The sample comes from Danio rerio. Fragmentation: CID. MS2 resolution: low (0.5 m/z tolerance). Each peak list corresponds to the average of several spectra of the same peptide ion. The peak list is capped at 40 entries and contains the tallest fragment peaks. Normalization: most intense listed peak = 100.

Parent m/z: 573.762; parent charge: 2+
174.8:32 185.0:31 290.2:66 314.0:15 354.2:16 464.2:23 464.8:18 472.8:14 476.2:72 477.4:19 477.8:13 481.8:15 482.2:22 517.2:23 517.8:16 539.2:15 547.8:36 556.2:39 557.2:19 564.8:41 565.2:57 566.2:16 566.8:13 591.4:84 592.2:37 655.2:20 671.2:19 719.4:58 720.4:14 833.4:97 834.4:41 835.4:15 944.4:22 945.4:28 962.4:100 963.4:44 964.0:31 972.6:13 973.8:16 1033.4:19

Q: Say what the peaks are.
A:
y7 962.4
y6 833.4
y4 591.4
y3 476.2
y2 290.2
y5 719.4
y7 isotope 963.4
y6 isotope 834.4
parent-H2O++ 564.8
b5 556.2
b2 185.0
y7-NH3 945.4
y8++ 517.2
y7-H2O or a8 944.4
y3 isotope 477.4
b6 671.2
b5 isotope 557.2
y8 1033.4
b5-NH3 539.2
b3 314.0
y7++ 481.8
y7-H2O++ 472.8
y5 isotope 720.4
b8 972.6

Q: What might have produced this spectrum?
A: LAENQDWDR (confidence 0.99)

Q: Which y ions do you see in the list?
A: y2, y3, y4, y5, y6, y7 and y8.

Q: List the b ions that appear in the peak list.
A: b2, b3, b5, b6 and b8.

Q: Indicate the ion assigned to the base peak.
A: The peak at m/z 962.4 comes from y7, that is, the last 7 residues (ENQDWDR), charge 1+.